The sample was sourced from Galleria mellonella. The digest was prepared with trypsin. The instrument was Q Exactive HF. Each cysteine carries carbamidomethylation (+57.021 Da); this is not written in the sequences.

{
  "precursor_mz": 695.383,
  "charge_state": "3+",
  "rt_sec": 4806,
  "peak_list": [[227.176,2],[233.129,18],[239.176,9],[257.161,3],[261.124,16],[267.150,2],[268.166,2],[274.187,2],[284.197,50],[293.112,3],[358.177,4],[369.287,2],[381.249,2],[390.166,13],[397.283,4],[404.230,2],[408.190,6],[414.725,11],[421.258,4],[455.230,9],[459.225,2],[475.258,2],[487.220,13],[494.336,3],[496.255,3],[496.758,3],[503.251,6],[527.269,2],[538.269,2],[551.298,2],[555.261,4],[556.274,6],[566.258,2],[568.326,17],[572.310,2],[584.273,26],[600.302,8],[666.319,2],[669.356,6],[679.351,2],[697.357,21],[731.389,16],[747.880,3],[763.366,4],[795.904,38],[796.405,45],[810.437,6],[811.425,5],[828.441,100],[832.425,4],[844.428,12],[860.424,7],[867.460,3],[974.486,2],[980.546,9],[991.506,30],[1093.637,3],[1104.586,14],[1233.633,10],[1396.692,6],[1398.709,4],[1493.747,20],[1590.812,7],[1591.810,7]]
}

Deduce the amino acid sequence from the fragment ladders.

With m/z 695.383 and charge 3+, the precursor has a neutral mass of 2083.127 Da.

The y series goes from the C-terminus, and its starting value is water plus a proton (19.018):
y2 274.187: +255.169 = a gap that fits R + V (order open)
y3 421.258: +147.071 = F
y4 568.326: +147.068 = F
y5 731.389: +163.063 = Y
y6 828.441: +97.052 = P
y7 991.506: +163.065 = Y
y8 1104.586: +113.080 = L/I
y9 1233.633: +129.047 = E
y10 1396.692: +163.059 = Y
y11 1493.747: +97.055 = P
y12 1590.812: +97.065 = P
Last y ion to whole peptide (MH+): 493.32 = a gap, not read here

b series, N-terminal residue first, counted from a proton (1.007):
b? 284.197: +283.190 = a gap, not read here
b? 397.283: +113.086 = L/I
b? 494.336: +97.053 = P
b? 980.546: +486.210 = a gap, not read here
b? 1093.637: +113.091 = L/I

What the steps support is (283.190 Da)LPPPYELYPYFF(255.169 Da); they leave the rest open. L stands for leucine or isoleucine, which have the same mass.

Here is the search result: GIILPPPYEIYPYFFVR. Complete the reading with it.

283.190 Da is GII, whose residues add up to 283.190.
255.169 Da is VR, whose residues add up to 255.170.
Total: 2083.118 Da calculated, 2083.127 Da from the precursor.

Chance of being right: 99%
Fragment matches: 828.441 [y(6)], 284.197 [b(3)], 796.405 [y(12)²⁺+i], 795.904 [y(12)²⁺], 991.506 [y(7)], 584.273 [internal PPPYE], 697.357 [internal PPPYEI], 1493.747 [y(11)], 233.129 [internal PY-CO], 568.326 [y(4)], 731.389 [y(5)], 261.124 [internal PY], 1104.586 [y(8)], 487.220 [internal PPYE], 390.166 [internal PYE], 844.428 [y(13)²⁺], 414.725 [y(6)²⁺], 1233.633 [y(9)], 455.230 [internal PPPY], 980.546 [b(9)], 600.302 [internal PPYEI], 1591.810 [y(12)+i], 1590.812 [y(12)], 408.190 [internal PYF], 503.251 [internal PYEI], 1396.692 [y(10)], 811.425 [y(6)-NH3], 421.258 [y(3)], 397.283 [b(4)], 763.366 [internal PPYEIY], 555.261 [internal PYFF], 358.177 [internal PPY], 1093.637 [b(10)], 496.758 [y(7)²⁺+i], 494.336 [b(5)], 257.161 [y(2)-NH3], 496.255 [y(7)²⁺], 293.112 [internal YE], 404.230 [y(3)-NH3], 274.187 [y(2)], 227.176 [internal II], 369.287 [a(4)], 666.319 [internal PYEIY], 974.486 [y(7)-NH3], 551.298 [y(4)-NH3]